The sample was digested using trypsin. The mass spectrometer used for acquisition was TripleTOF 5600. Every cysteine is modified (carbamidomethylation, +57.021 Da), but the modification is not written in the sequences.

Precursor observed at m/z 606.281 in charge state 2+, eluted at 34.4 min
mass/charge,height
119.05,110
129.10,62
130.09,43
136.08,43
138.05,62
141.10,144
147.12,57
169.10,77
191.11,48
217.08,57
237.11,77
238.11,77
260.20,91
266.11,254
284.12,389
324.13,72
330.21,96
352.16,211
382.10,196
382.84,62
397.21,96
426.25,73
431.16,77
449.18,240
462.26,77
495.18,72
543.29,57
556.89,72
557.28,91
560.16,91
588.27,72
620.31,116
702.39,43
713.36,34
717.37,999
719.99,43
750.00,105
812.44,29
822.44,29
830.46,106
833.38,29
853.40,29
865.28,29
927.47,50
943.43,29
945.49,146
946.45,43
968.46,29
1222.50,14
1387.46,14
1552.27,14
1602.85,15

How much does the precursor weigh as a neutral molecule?
In daltons, 1210.547, from (m/z − 1.00728) × 2.

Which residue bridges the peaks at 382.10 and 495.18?
The spacing comes out at 113.08. That corresponds to leucine or isoleucine (L/I), residue mass 113.08.

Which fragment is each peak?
[(147.12, "y1 +K"), (462.26, "y4 +SDL"), (717.37, "y7 +PSA"), (830.46, "y8 +L"), (945.49, "y9 +D"), (382.10, "b3 +S(ph)VD"), (495.18, "b4 +L"), (812.44, "y8-H2O"), (927.47, "y9-H2O"), (169.10, "b2-H3PO4"), (284.12, "b3-H3PO4"), (397.21, "b4-H3PO4"), (557.28, "prec-H3PO4^2")]

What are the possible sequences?
S(ph)VDLPSASDLK (0.99)

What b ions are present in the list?
b3 and b4.

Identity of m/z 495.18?
The peak at m/z 495.18 is assigned to b4, which represents the first 4 residues (SVDL), charge 1+.